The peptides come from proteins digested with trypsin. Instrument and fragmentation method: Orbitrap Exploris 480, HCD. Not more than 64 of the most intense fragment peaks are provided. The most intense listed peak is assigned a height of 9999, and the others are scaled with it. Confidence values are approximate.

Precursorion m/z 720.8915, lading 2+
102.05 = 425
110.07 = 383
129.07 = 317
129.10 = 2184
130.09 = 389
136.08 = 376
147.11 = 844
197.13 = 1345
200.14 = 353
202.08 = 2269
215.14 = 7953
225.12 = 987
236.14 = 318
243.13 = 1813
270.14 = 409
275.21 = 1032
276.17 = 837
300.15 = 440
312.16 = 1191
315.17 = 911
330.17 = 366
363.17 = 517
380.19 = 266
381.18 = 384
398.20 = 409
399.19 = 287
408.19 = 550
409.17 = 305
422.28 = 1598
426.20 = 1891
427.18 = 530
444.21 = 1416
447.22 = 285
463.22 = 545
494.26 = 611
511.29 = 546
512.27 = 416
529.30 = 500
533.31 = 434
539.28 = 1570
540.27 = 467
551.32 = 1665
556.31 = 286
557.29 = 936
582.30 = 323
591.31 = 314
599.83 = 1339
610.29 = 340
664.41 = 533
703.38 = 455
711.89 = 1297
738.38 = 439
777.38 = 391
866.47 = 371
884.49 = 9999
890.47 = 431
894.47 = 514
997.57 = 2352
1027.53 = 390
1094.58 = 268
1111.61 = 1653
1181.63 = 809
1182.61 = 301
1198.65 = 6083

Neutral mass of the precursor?
1439.768 Da, the result of (m/z minus 1.00728) times 2.

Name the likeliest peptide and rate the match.
EISNIYGIEFKK (0.99)

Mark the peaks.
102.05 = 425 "a(1)"
110.07 = 383 "none"
129.07 = 317 "none"
129.10 = 2184 "y(1)-H2O"
130.09 = 389 "y(1)-NH3"
136.08 = 376 "Y immonium"
147.11 = 844 "y(1)"
197.13 = 1345 "none"
200.14 = 353 "none"
202.08 = 2269 "int. SN"
215.14 = 7953 "a(2)"
225.12 = 987 "b(2)-H2O"
236.14 = 318 "none"
243.13 = 1813 "b(2)"
270.14 = 409 "none"
275.21 = 1032 "y(2)"
276.17 = 837 "int. FK"
300.15 = 440 "int. GIE"
312.16 = 1191 "b(3)-H2O"
315.17 = 911 "int. ISN"
330.17 = 366 "b(3)"
363.17 = 517 "none"
380.19 = 266 "none"
381.18 = 384 "none"
398.20 = 409 "none"
399.19 = 287 "none"
408.19 = 550 "none"
409.17 = 305 "none"
422.28 = 1598 "y(3)"
426.20 = 1891 "b(4)-H2O"
427.18 = 530 "b(4)-NH3"
444.21 = 1416 "b(4)"
447.22 = 285 "none"
463.22 = 545 "int. YGIE"
494.26 = 611 "none"
511.29 = 546 "none"
512.27 = 416 "none"
529.30 = 500 "a(5)"
533.31 = 434 "y(4)-H2O"
539.28 = 1570 "b(5)-H2O"
540.27 = 467 "none"
551.32 = 1665 "y(4)"
556.31 = 286 "y(9)(2+)"
557.29 = 936 "b(5)"
582.30 = 323 "none"
591.31 = 314 "y(10)-NH3(2+)"
599.83 = 1339 "y(10)(2+)"
610.29 = 340 "none"
664.41 = 533 "y(5)"
703.38 = 455 "none"
711.89 = 1297 "prec-H2O(2+)"
738.38 = 439 "none"
777.38 = 391 "b(7)"
866.47 = 371 "y(7)-H2O"
884.49 = 9999 "y(7)"
890.47 = 431 "none"
894.47 = 514 "none"
997.57 = 2352 "y(8)"
1027.53 = 390 "none"
1094.58 = 268 "y(9)-NH3"
1111.61 = 1653 "y(9)"
1181.63 = 809 "y(10)-NH3"
1182.61 = 301 "none"
1198.65 = 6083 "y(10)"

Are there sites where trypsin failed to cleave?
Missed sites: 1, after K11.

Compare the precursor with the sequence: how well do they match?
The computed m/z is 720.8903; the error is therefore +1.7 ppm.